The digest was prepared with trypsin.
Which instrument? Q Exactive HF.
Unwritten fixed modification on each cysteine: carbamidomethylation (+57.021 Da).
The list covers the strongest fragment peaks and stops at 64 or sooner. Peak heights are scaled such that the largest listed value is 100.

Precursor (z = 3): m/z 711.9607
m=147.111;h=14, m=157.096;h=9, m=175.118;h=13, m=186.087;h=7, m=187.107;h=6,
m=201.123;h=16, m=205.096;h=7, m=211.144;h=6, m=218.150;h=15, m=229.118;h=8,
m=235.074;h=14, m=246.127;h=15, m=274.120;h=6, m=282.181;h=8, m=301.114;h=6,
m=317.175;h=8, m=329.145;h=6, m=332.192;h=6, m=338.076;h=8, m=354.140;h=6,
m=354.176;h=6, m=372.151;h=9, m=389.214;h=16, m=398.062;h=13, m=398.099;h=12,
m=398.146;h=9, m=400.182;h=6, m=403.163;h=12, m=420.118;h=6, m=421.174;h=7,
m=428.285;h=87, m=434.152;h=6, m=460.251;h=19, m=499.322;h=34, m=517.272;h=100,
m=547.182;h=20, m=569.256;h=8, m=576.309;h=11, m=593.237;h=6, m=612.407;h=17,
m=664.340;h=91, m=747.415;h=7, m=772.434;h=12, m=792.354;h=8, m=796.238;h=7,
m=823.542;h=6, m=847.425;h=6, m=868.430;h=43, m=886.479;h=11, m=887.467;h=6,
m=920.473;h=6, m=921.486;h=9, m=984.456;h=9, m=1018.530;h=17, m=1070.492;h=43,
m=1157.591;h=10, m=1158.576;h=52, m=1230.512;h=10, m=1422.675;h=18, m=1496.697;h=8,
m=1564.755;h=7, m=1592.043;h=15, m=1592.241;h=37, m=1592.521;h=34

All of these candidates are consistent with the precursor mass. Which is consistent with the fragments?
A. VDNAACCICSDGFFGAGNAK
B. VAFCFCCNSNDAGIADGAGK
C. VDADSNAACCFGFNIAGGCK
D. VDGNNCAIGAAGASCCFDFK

Chosen: A (VDNAACCICSDGFFGAGNAK). Matched b and y ions: 12 for A, 2 for B, 2 for C and 1 for D.

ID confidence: very strong, 99%
Peak assignments:
y1	147.11
internal GAG	186.09
a2	187.11
y2-NH3	201.12
y2	218.15
internal DNA	301.11
b3	329.15
y3	332.19
internal DNAA	372.15
y4	389.21
b4	400.18
internal CSDG	420.12
internal CCI	434.15
y5	460.25
y6	517.27
y7	664.34
y9	868.43
y11	1070.49
y12	1230.51